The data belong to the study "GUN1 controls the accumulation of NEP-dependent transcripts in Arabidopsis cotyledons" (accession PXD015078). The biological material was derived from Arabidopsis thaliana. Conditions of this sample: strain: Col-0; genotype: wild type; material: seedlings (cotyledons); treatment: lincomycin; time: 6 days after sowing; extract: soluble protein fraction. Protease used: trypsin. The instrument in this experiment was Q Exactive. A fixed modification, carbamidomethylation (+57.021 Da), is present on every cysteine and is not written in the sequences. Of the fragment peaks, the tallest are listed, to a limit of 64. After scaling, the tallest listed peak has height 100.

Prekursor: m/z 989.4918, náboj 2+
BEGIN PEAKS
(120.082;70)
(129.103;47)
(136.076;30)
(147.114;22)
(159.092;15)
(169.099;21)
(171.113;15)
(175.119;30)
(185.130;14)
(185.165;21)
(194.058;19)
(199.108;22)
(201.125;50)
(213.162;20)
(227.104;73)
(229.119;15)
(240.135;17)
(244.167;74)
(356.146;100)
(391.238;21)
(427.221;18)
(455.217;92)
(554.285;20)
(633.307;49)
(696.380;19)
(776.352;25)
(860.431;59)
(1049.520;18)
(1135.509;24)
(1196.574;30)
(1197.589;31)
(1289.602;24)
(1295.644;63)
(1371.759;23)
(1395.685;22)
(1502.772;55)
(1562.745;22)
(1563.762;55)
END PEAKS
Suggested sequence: DIPEEVVFEDLDSVFPK
Confidence in the match: very high, 98%
Mods: none
Error: +3.6 ppm
Order taken from the database: D1-I2, P3-E4, E5-V6, E9-V14
Ion assignments:
* 147.114 = y1 +K
* 244.167 = y2 +P
* 391.238 = y3 +F
* 1049.520 = y9
* 1196.574 = y10 +F
* 1295.644 = y11 +V
* 229.119 = b2 +DI
* 455.217 = b4 +PE
* 129.103 = y1-H2O
* 201.125 = a2
* 427.221 = a4
* 356.146 = internal-PEE
* 554.285 = internal-PEEVV
* 120.082 = F immonium